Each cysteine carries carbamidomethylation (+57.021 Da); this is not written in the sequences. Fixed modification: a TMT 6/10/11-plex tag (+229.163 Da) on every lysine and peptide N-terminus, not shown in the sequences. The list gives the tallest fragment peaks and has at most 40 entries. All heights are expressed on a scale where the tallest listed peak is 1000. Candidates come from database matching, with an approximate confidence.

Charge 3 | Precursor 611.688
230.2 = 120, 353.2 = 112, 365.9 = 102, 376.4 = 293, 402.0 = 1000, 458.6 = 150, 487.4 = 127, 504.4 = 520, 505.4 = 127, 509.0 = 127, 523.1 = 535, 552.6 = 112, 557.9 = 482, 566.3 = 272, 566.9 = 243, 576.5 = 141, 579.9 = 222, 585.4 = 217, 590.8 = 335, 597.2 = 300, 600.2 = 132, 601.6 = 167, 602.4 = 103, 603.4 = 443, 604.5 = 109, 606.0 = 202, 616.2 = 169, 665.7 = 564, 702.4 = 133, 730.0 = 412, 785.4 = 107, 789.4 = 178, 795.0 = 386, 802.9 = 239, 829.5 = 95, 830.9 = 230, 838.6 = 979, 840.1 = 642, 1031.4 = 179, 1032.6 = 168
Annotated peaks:
  376.4 y1
  504.4 y2
  603.4 y3
  702.4 y4
  789.4 y5
  1031.4 y7
  458.6 b6^2
  523.1 b7^2
  566.3 b8^2
  616.2 b9^2
  665.7 b10^2
  585.4 y3-H2O
  785.4 b5-NH3
  402.0 b5^2 or b2
  606.0 p-H2O^3
  505.4 y2 13C
  604.5 y3 13C
Top hit: TAREDLESVVQK - very high, 99%
Elemental formula: C73[13C]8H139N19[15N]2O26; Calculated monoisotopic mass: 1832.0409 Da; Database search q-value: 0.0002; Residues whose order the peaks leave open: T1-D5

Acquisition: Sample from Homo sapiens. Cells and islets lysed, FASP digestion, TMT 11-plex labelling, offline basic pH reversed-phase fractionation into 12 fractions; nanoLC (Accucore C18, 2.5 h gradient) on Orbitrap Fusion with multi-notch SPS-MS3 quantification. Sample conditions: run type: fraction series; material: hiPSC-derived pancreatic endocrine cells and adult pancreatic islets (mixed in TMT pool); extract: basic pH reversed-phase peptide fraction. For digestion, trypsin was used. MS/MS on Orbitrap Fusion, fragmentation by CID. The fragment scans are low resolution (about ±0.5 m/z).